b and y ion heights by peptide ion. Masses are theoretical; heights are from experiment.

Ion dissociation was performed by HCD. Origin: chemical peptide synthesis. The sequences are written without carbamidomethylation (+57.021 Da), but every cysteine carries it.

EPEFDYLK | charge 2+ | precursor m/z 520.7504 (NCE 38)
147.113 [100] "y1"
227.103 [24] "b2"
260.197 [48] "y2"
423.260 [31] "y3"
456.229 [30] "y7^2"
538.287 [40] "y4"
685.356 [42] "y5"
814.398 [50] "y6"

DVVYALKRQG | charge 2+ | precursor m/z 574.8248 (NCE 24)
204.098 [9] "y2"
215.103 [62] "b2"
314.171 [57] "b3"
336.711 [3] "y6^2"
360.199 [24] "y3"
418.243 [63] "y7^2"
467.777 [100] "y8^2"
473.279 [7] "b8^2"
477.234 [13] "b4"
488.294 [26] "y4"
517.311 [27] "y9^2"
537.309 [11] "b9^2"
548.271 [22] "b5"
601.378 [32] "y5"
661.356 [8] "b6"
672.415 [50] "y6"
835.478 [58] "y7"
934.547 [17] "y8"
945.552 [6] "b8"

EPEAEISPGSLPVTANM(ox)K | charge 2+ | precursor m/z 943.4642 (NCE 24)
147.113 [2] "y1"
227.103 [5] "b2"
408.191 [4] "y3"
427.182 [20] "b4"
479.228 [3] "y4"
565.797 [3] "y11^2"
580.276 [10] "y5"
756.341 [34] "b7"
776.397 [30] "y7"
889.481 [4] "y8"
910.415 [2] "b9"
976.513 [2] "y9"
997.447 [2] "b10"
1033.535 [3] "y10"
1110.531 [6] "b11"
1130.587 [100] "y11"
1306.652 [2] "b13"
1330.703 [6] "y13"